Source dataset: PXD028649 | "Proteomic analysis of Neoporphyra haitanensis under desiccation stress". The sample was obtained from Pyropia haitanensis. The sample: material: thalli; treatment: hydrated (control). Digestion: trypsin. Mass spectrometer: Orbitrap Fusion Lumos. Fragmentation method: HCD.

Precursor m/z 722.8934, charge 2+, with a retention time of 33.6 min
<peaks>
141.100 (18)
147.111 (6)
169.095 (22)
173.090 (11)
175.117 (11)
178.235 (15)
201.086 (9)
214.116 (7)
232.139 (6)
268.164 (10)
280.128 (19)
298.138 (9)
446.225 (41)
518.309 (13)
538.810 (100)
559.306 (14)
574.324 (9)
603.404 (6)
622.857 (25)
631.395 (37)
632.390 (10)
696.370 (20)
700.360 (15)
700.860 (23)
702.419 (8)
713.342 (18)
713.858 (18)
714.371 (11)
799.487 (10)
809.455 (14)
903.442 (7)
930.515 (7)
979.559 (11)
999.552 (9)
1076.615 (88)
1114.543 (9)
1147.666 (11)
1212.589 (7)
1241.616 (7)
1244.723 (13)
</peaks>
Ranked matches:
  EAPAPGLLHLPSDK (confident, 99%)
Chemical formula: C65H105N17O20
Monoisotopic mass: 1443.7722 Da
Matched intensity: 68%
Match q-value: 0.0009
Neutral mass: 1443.772 Da
Order not shown by the fragments: E1-A2, G6-L7, P11-D13
Matched peaks: 147.111 [y1]; 446.225 [y4]; 559.306 [y5]; 696.370 [y6]; 809.455 [y7]; 979.559 [y9]; 1076.615 [y10]; 538.810 [y10²⁺]; 1147.666 [y11]; 574.324 [y11²⁺]; 1244.723 [y12]; 622.857 [y12²⁺]; 201.086 [b2]; 298.138 [b3]; 999.552 [b10]; 280.128 [b3-H2O]; 173.090 [a2]; 714.371 [precursor-NH3²⁺]; 268.164 [int(PGL)]; 518.309 [int(PGLLH)]; 631.395 [int(PGLLHL)]